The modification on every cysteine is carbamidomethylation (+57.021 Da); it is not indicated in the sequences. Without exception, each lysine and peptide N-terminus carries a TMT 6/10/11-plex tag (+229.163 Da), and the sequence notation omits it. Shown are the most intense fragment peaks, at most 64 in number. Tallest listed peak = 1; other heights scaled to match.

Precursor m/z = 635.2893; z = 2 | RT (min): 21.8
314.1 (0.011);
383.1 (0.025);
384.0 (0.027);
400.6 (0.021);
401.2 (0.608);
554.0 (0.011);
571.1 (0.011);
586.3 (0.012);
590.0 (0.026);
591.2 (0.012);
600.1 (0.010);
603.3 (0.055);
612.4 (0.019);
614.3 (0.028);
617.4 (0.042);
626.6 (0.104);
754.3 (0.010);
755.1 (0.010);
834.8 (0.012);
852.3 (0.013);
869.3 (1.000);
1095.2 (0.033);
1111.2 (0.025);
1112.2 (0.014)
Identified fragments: y3 at 401.2, b4 at 754.3, b5 at 869.3, y3-18 at 383.1, y3-17 at 384.0, b5-17 at 852.3
Match: SNCYDPER
Conf.: 98%
Not ruled out: none
Monoisotopic mass: 1268.5658 Da | Precursor mass error: -1.4 ppm | Explained intensity: 79% | Precursor neutral mass: 1268.564 Da | Cleavage: one end was not made by the enzyme

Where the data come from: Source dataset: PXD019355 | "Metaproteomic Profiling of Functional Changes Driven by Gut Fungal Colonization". The sample analysed here came from Mus musculus. Sample conditions: material: jejunal tissue. The protease used was trypsin. Instrument and fragmentation method: Orbitrap Fusion Lumos, CID. Low-resolution MS/MS; allow 0.5 m/z on fragment masses.